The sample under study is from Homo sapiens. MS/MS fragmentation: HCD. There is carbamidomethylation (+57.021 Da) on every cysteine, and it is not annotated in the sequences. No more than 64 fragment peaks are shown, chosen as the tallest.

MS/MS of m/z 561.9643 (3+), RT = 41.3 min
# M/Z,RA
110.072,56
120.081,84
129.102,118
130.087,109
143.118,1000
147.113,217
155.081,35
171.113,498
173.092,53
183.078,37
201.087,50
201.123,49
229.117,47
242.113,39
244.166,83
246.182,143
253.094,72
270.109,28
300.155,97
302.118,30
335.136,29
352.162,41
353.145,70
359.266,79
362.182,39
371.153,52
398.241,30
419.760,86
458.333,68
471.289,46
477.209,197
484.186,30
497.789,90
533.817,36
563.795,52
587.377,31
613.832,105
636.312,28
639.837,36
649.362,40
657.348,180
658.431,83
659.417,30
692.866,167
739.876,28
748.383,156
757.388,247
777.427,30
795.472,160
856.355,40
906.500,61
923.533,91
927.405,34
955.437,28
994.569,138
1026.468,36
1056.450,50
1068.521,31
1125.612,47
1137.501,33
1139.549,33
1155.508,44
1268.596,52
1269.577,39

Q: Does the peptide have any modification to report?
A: No, none.

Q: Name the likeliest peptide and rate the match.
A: AVEASTMAQHAEVLVK
Certainty: 99%

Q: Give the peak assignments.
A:
143.118: a2
171.113: b2
757.388: y14^2+
147.113: y1
657.348: y12^2+
692.866: y13^2+
795.472: y7
748.383: y14-18^2+
246.182: y2
994.569: y9
129.102: y1-18
130.087: y1-17
613.832: y11^2+
300.155: b3
923.533: y8
497.789: y9^2+
359.266: y3
458.333: y4
906.500: y8-17
110.072: immonium H
173.092: int(EA-28)
201.087: int(EA)
201.123: int(VE-28)
1125.612: y10
229.117: int(VE)
183.078: int(EA-18)
1026.468: b10
587.377: y5
398.241: y7^2+

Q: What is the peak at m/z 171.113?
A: m/z 171.113: b2, the first 2 residues (AV), charge 1+.

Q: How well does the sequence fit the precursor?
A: theoretical_mz=561.9627; error=+2.9 ppm.

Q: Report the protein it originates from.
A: Histone-arginine methyltransferase CARM1 (CARM1, Q86X55), residues 212 to 227.

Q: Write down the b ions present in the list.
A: b2, b3 and b10.